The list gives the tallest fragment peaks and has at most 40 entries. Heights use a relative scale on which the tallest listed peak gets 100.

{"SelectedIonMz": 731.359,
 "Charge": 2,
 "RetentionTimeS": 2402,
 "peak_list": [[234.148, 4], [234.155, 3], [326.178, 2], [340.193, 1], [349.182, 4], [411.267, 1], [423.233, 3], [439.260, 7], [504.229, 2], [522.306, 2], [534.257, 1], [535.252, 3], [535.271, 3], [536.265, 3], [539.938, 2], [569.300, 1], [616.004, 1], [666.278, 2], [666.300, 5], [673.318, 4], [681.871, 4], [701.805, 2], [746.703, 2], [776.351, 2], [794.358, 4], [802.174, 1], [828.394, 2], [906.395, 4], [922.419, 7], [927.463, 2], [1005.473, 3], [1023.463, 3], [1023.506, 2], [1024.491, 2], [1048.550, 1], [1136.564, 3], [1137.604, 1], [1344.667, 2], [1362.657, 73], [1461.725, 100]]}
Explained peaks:
234.148	y2+
349.182	y3+
535.252	y4+
666.300	y5+
794.358	y6+
922.419	y7+
1023.463	y8+
1136.564	y9+
1362.657	y11+
326.178	b3+
439.260	b4+
927.463	b8+
776.351	y6-H2O+
1005.473	y8-H2O+
673.318	y11-NH3++
522.306	b5-H2O+
411.267	a4+
1461.725	parent+
340.193	int. PEL
569.300	int. PELTQ
Candidates:
#1 VPELTQQMWDSK (almost certain)
Cleavages seen: 9 of 11 | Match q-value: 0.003 | Precursor neutral mass: 1460.703 Da | Peptide ends: one end was not made by the enzyme | Residues the ladder does not order: P2-E3, S11-K12

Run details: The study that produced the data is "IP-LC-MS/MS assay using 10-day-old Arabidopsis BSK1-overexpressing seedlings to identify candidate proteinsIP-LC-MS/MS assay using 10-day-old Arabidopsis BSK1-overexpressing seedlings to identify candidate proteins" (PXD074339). Species of origin: Arabidopsis thaliana. The study seeks proteins that interact with the kinase BSK1 in Arabidopsis. Experimental condition: material: seedlings; time: 10 days; extract: anti-GFP immunoprecipitation. Protein digestion was performed with trypsin. Mass spectrometer timsTOF Pro, fragmentation CID.